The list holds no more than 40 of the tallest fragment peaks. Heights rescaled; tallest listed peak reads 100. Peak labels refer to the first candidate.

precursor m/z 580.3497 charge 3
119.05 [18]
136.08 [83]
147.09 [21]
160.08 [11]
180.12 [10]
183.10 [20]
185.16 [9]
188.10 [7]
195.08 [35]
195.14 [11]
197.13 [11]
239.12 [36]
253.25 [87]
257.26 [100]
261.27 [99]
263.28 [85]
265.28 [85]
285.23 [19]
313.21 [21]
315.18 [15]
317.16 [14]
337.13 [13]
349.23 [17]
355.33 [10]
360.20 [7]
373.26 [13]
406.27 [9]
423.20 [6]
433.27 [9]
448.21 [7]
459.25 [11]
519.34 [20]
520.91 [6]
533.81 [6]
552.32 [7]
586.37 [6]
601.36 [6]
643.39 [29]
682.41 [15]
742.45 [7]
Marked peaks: y3 +NAR 360.20, y5 +LL 586.37, y6 +G 643.39, y7 +V 742.45, b1 +[TMTpro]-T 406.27, b2 +I 519.34, b3 +Y 682.41, immonium Y 136.08
Best candidate: [TMTpro]-TIYTTLVGLLNAR
Chance of being right: 80%
Observed mass: 1738.027 Da

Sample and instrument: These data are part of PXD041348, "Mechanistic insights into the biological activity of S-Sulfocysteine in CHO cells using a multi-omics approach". Taxon: Cricetulus griseus. The sample: run type: fraction series; strain: CHO-K1 GS; material: cells; extract: tryptic peptides, high pH reversed-phase fraction; fraction: fraction 4. The sample was digested using trypsin. Instrument of acquisition: timsTOF Pro.